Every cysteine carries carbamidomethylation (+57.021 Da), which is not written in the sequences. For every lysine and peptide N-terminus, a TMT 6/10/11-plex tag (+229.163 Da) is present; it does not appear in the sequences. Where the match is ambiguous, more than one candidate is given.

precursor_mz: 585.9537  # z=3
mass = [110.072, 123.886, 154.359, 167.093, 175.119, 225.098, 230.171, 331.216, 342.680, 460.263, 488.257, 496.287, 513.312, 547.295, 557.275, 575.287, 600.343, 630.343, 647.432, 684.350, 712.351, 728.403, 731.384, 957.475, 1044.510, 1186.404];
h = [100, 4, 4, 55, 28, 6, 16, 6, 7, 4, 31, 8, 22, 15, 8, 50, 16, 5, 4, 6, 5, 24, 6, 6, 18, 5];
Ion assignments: 175.119: y(1) +R | 513.312: y(4) +PQI | 600.343: y(5) +S | 728.403: y(6) +Q | 957.475: y(8) +ND | 1044.510: y(9) +S | 488.257: b(2) +EE | 575.287: b(3) +S | 712.351: b(4) +H | 496.287: y(4)-17 | 557.275: b(3)-18 | 331.216: a(1) | 460.263: a(2) | 547.295: a(3) | 684.350: a(4) | 225.098: internal SH | 110.072: imm(H) | 230.171: intact tag
Likeliest peptide: EESHSNDQSPQIR - 0.99
PTMs: only the fixed ones | Monoisotopic mass: 1754.8386 Da | Mass error: +0.4 ppm | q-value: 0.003 | From protein: Echinoderm microtubule-associated protein-like 4 (EML4, Q9HC35) | Observed mass: 1754.839 Da | Order taken from the database: E1-E2, N6-D7, P10-I12

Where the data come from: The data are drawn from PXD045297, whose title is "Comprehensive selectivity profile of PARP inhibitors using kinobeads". Organism(s): Homo sapiens. Lysate mix (HEK293, K-562, placenta, HepG2) incubated with kinobeads and inhibitor dose series (30 uM start, 5-fold dilution); TMT labelled, no offline fractionation, Orbitrap LC-MS/MS. Recorded for this sample: material: lysate mix of HEK293, K-562, HepG2 cells and placenta; method: kinobeads pull-down, TMT labelled. For digestion, trypsin was used.